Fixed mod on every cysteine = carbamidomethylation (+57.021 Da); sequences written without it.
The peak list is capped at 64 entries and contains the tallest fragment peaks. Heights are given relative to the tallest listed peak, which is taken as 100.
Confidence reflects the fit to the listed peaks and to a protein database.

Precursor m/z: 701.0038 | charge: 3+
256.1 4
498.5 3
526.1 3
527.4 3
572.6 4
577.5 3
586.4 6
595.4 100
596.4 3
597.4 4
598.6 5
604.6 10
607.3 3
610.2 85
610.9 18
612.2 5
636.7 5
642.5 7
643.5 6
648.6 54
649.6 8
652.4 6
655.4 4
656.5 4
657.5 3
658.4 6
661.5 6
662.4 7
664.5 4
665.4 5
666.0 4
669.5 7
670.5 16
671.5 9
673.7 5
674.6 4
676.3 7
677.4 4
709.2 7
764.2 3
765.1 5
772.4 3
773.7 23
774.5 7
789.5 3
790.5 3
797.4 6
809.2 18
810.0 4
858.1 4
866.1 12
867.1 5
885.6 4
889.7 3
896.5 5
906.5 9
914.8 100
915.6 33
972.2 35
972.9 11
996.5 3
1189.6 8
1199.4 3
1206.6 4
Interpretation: GTDPNAESWFGQTIHALEK (confident)
Modified residues: none
Calculated mass: 2099.9912 Da
Precursor mass error: -0.8 ppm
Share of listed intensity explained: 46%
Bonds covered: 8 of 18
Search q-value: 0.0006
From protein: Uncharacterized protein (TCDM_08956, V5BFM4)
Observed mass: 2099.990 Da
Residues whose order the peaks leave open: G1-T2, E7-S8, W9-F10, G11-I14, H15-K19
Fragment ions: y5 at 597.4, y9 at 996.5, y11++ +WF at 665.4, y13++ +ES at 773.7, y14++ +A at 809.2, y15++ +N at 866.1, y16++ +P at 914.8, y16+++ at 610.2, y17++ +D at 972.2, y17+++ at 648.6, b8 at 772.4, b3-H2O at 256.1

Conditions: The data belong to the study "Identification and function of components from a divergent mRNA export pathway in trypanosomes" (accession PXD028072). Sample origin: Trypanosoma cruzi Dm28c. The sample: strain: Dm28c; genotype: wild type. Protein cleavage by trypsin. MS used: LTQ Orbitrap XL ETD. Fragments were measured at unit resolution, so match them within 0.5 m/z.